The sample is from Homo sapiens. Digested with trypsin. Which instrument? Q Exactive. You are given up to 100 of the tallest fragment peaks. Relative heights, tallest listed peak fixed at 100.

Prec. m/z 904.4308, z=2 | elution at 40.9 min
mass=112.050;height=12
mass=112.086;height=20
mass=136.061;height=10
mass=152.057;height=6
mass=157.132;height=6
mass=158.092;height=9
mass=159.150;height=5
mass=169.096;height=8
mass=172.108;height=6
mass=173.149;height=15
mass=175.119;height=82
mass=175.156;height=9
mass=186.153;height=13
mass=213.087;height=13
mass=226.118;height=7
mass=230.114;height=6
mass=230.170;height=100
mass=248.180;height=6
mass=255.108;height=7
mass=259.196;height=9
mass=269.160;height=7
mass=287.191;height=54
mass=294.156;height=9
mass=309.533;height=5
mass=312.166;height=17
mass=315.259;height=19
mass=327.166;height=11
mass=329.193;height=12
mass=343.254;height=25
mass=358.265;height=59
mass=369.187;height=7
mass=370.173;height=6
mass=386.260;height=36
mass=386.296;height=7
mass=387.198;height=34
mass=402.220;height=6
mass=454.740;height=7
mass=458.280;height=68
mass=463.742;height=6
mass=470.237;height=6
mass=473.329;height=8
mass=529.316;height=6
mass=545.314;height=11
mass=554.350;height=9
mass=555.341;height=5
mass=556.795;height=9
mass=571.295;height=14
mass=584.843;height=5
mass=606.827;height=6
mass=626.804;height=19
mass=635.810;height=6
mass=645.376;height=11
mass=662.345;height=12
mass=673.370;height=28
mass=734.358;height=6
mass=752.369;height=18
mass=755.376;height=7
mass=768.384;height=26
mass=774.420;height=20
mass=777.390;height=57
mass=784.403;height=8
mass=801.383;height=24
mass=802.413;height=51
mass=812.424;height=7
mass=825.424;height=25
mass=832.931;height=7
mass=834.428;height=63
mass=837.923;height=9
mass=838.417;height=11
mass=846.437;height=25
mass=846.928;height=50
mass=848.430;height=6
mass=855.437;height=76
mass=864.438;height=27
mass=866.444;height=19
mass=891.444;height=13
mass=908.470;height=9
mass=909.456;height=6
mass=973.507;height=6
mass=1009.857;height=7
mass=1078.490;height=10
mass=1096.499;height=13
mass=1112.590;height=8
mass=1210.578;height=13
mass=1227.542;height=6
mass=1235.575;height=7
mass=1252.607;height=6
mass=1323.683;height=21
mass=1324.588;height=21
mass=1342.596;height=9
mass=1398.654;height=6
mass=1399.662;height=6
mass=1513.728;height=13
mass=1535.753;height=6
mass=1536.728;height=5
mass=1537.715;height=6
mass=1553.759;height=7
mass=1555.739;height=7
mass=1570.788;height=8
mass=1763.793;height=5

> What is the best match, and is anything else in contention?
* [TMT6plex]-LDSQEPGRQT[Phospho]PDR (prob. 0.99)

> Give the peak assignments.
112.086 is Imm-R-NH3, 158.092 is y1-NH3, 175.119 is y1, 230.170 is whole tag, 315.259 is a1, 343.254 is b1, 369.187 is y3-H2O, 370.173 is y3-NH3, 387.198 is y3, 454.740 is y8-H3PO4²⁺, 458.280 is b2, 470.237 is y4-H3PO4, 545.314 is b3, 556.795 is b8²⁺, 626.804 is y11-H3PO4²⁺, 645.376 is a4, 662.345 is b10-H3PO4²⁺, 673.370 is b4, 768.384 is b12-H3PO4²⁺, 774.420 is a5, 784.403 is b5-H2O, 802.413 is b5, 855.437 is precursor-H3PO4²⁺, 908.470 is y8-H3PO4, 1112.590 is b8, 1252.607 is y11-H3PO4, 1323.683 is b10-H3PO4, 1535.753 is b12-H3PO4

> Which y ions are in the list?
y1 and y3.

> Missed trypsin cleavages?
1: after R8.